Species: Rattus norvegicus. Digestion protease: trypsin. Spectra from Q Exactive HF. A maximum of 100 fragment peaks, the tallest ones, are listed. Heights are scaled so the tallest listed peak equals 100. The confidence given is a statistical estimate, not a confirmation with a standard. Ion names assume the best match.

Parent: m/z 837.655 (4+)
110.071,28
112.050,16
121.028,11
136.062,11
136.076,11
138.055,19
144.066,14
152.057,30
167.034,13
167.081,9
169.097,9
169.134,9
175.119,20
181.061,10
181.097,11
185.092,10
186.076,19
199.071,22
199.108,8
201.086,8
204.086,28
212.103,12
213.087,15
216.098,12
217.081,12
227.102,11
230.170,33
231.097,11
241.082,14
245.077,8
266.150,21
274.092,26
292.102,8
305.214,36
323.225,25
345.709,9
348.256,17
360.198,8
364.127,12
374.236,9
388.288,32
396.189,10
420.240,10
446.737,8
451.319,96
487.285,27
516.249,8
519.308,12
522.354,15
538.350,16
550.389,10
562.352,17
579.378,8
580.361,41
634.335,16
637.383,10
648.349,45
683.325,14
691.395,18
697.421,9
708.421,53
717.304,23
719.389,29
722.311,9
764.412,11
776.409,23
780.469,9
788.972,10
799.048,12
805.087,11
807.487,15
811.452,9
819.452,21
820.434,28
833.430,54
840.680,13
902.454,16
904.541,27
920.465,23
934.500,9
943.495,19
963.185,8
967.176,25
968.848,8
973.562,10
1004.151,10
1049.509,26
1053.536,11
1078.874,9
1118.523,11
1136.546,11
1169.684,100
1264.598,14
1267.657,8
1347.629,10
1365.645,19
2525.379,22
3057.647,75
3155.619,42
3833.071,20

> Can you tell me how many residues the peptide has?
It has 27 residues.

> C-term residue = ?
Lysine [K].

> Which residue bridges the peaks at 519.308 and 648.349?
The observed gap, 129.041, agrees with the residue mass of glutamate (E), 129.043.

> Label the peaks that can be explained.
305.21 [tag ion] | 345.71 [y3-H2O 2+] | 364.13 [internal PVS(ph)] | 420.24 [b1] | 451.32 [y1] | 487.29 [y6-H3PO4 2+] | 519.31 [b2] | 562.35 [y2-H2O] | 580.36 [y2] | 634.34 [y8 2+] | 648.35 [b3] | 691.40 [y3-NH3] | 708.42 [y3] | 719.39 [b4] | 776.41 [b5] | 807.49 [y4] | 833.43 [b6] | 902.45 [b7-H2O] | 904.54 [y5] | 920.47 [b7] | 943.50 [y16-H3PO4 2+] | 973.56 [y6-H3PO4] | 1053.54 [y6-H2O] | 1118.52 [b9-NH3] | 1169.68 [y8-H3PO4] | 1267.66 [y8] | 1347.63 [b11-NH3]

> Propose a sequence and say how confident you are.
(tmtpro)-DVEAGGSQSQTPGSTASSEPVS(ph)PVQEK(tmtpro) (firm)